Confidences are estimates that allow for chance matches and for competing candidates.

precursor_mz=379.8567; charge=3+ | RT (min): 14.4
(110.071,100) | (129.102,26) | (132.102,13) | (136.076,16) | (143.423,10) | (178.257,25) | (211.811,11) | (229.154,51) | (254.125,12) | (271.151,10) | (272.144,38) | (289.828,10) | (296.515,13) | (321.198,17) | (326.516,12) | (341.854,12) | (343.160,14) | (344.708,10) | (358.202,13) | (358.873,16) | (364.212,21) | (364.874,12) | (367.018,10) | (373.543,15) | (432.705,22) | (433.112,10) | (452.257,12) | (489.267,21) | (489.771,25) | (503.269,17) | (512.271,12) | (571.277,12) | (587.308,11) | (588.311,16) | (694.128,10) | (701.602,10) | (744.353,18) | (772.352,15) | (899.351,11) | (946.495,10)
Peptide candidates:
1. NRYHNSHPL 99%
Mods: none; Chemical formula: C49H72N18O14; Precursor mass error: +0.6 ppm; Backbone bonds with an ion: 6 of 8; Source protein: Probable splicing factor YJU2B (YJU2B, P13994); Residues: 24-32; Neutral mass: 1136.548 Da; Order not shown by the fragments: N1-R2, Y3-H4
Peak annotations:
110.071,imm(H)
132.102,y_1
136.076,imm(Y)
229.154,y_2
254.125,b_2-NH3
271.151,b_2
343.160,b_5++
571.277,b_4
744.353,a_6
772.352,b_6

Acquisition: Sample: Homo sapiens. Experimental condition: clinical group: acute myeloid leukemia; extract: HLA-bound peptides (immunoprecipitation). The analysis was done without digesting the sample with a protease. Method used for fragmentation: HCD.